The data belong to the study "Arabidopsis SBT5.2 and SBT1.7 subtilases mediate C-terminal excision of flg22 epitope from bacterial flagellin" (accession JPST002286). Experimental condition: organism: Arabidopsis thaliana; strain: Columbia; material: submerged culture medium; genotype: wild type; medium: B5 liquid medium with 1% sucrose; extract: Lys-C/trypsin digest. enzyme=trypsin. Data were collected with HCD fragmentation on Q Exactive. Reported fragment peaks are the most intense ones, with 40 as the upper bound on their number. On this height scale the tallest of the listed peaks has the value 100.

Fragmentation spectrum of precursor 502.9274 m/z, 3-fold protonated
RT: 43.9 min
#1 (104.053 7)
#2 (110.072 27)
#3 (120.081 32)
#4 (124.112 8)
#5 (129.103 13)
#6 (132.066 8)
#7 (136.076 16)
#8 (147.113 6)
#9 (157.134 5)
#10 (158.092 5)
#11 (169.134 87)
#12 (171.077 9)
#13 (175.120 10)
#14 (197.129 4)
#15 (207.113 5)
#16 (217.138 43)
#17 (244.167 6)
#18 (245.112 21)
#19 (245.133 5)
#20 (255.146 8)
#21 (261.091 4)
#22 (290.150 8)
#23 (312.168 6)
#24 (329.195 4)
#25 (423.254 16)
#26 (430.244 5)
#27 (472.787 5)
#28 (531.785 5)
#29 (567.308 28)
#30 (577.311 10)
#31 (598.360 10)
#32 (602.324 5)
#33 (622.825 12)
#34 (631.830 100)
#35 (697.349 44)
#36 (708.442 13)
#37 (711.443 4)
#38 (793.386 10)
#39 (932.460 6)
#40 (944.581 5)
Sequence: LMEALRSEFTGPR
Estimated probability: 99%
Other candidates: -
Modifications: none; Formula: C65H107N19O20S; Monoisotopic mass: 1505.7660 Da; Explained intensity: 56%; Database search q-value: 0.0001; Neutral mass: 1505.760 Da; Residues whose order the peaks leave open: L5-R6, S7-E8, G11-P12
Fragment assignments:
- 631.830: y11^2+
- 697.349: y12^2+
- 217.138: a2
- 120.081: immonium F
- 567.308: y10^2+
- 622.825: y11-H2O^2+
- 793.386: y7
- 577.311: y5
- 175.120: y1
- 255.146: y2-NH3
- 104.053: immonium M
- 312.168: y3-NH3
- 932.460: y8-NH3
- 245.133: b2
- 158.092: y1-NH3
- 531.785: y9^2+
- 207.113: y4-NH3^2+
- 430.244: y4
- 261.091: internal ME
- 329.195: y3